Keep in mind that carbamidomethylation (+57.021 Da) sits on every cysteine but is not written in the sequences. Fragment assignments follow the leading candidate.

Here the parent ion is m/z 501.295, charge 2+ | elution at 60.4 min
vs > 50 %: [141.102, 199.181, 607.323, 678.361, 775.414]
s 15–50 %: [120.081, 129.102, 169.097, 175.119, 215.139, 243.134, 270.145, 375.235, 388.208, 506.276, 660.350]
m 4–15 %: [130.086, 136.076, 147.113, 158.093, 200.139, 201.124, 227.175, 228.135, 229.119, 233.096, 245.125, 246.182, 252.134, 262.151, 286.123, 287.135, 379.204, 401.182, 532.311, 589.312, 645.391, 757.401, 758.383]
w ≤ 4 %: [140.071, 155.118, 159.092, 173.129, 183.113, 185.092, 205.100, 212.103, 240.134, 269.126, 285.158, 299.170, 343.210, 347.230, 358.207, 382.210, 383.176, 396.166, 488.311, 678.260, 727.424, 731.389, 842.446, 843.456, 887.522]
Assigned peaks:
| m/z | ion |
|---|---|
| 175.12 | y1 +R |
| 262.15 | y2 +S |
| 375.24 | y3 +L |
| 506.28 | y4 +M |
| 607.32 | y5 +T |
| 678.36 | y6 +A |
| 775.41 | y7 +P |
| 388.21 | y7^2 |
| 227.18 | b2 +LL |
| 158.09 | y1-17 |
| 245.13 | y2-17 |
| 358.21 | y3-17 |
| 589.31 | y5-18 |
| 660.35 | y6-18 |
| 757.40 | y7-18 |
| 758.38 | y7-17 |
| 379.20 | y7-18^2 |
| 199.18 | a2 |
| 141.10 | internal PA-28 |
| 169.10 | internal PA |
| 173.13 | internal LS-28 |
| 183.11 | internal LS-18 |
| 201.12 | internal LS |
| 205.10 | internal TM-28 |
| 233.10 | internal TM |
| 252.13 | internal PAT-18 |
| 270.15 | internal PAT |
Rank 1: LLPATMLSR
Match confidence: very high, 99%
Calculated monoisotopic mass: 1000.5739 Da | Share of listed intensity explained: 73% | Bonds covered: 7 of 8 | Organism: Treponema denticola | Order not shown by the fragments: none

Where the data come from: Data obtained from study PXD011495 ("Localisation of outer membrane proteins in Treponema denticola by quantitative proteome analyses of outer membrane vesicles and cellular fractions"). The sample comes from Treponema denticola ATCC 35405. Sample details: strain: ATCC 35405. Digest: trypsin. The fragmentation method was HCD, and the measurements were made on Q Exactive.